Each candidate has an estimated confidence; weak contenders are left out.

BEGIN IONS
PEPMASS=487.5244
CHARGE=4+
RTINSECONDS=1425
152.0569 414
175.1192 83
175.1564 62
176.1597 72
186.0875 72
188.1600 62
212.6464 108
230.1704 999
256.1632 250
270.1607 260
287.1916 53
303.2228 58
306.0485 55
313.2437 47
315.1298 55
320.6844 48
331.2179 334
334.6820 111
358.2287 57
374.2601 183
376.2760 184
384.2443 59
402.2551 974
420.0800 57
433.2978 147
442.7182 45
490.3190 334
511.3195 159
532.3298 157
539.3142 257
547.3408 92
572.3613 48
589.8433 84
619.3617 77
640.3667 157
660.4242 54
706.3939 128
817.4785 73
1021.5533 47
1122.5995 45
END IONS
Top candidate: [TMT6plex]-TAHETDK[TMT6plex]SEGGK[TMT6plex]
Estimated probability: 99%
Other contenders: none in contention
Modifications: a TMT 6/10/11-plex tag on the N-terminus, a TMT 6/10/11-plex tag on K7 and a TMT 6/10/11-plex tag on K12; Chemical formula: C74[13C]12H142N19[15N]3O28; Calculated monoisotopic mass: 1946.0678 Da; Share of listed intensity explained: 72%; Bond coverage: 11 of 11; Protein match: Chromobox protein homolog 1 (Cbx1, P83917); Observed mass: 1946.068 Da
Peak identities: y1 376.2760, y2 433.2978, y3 490.3190, y4 619.3617, y5 706.3939, y6^2 532.3298, y7^2 589.8433, y8^2 640.3667, b1 331.2179, b2 402.2551, b3 539.3142, b3^2 270.1607, b4^2 334.6820, b6^2 442.7182, b2-18 384.2443, a1 303.2228, a2 374.2601, a3 511.3195, intact tag 230.1704

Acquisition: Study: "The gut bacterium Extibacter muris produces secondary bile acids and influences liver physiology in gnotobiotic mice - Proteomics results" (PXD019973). The origin of the sample is Mus musculus. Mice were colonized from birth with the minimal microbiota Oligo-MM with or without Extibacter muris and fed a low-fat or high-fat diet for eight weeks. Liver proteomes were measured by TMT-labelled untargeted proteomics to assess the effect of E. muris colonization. Conditions of this sample: material: liver. The enzyme used for digestion was trypsin. The instrument was Q Exactive HF.